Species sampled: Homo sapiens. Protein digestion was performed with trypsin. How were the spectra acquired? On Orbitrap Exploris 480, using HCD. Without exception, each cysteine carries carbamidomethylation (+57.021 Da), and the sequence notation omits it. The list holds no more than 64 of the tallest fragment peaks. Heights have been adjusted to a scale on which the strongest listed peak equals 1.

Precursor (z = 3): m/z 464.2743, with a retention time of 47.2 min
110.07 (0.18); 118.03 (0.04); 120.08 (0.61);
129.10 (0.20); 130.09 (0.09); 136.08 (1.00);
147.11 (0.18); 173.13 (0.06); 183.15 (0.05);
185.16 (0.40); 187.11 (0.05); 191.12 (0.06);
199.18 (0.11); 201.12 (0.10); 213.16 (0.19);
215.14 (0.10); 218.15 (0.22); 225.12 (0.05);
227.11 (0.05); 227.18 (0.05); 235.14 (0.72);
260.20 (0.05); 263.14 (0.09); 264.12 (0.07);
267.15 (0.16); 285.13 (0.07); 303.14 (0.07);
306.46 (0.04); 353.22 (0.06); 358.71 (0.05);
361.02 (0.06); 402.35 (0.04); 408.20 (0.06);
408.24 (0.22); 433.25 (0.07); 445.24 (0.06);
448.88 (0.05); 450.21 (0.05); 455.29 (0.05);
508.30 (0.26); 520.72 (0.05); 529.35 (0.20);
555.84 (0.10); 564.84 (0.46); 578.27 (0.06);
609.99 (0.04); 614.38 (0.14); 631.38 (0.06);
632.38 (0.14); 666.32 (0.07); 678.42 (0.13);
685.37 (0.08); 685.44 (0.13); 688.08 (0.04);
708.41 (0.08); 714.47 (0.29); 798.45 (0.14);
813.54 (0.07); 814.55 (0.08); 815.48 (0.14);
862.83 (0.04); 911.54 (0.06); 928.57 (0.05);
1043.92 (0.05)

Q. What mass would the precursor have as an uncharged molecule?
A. Taking the proton mass 1.00728 off the m/z and then multiplying by 3 gives 1389.801 Da.

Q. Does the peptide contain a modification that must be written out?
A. Nope.

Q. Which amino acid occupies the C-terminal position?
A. Residue: lysine (K).

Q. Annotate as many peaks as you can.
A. 110.07 is imm(H) | 129.10 is y1-H2O+ | 130.09 is y1-NH3+ | 136.08 is imm(Y) | 147.11 is y1+ | 185.16 is internal VL-CO | 199.18 is internal II-CO | 201.12 is y2-NH3+ | 213.16 is internal VL | 218.15 is y2+ | 227.18 is internal II | 235.14 is a2+ | 263.14 is b2+ | 408.24 is y7++ | 445.24 is b4-H2O+ | 508.30 is y9++ | 555.84 is y10-H2O++ | 564.84 is y10++ | 614.38 is y11++ | 678.42 is y6+ | 798.45 is y7-NH3+ | 815.48 is y7+ | 911.54 is y8-NH3+ | 928.57 is y8+

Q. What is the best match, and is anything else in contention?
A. YVLSLHAYIIAK
Confidence: 99%

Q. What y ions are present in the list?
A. y1, y2, y6, y7, y8, y9, y10 and y11.

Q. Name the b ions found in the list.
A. b2.

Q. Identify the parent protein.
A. Receptor-type tyrosine-protein phosphatase C (PTPRC, P08575), residues 455 to 466.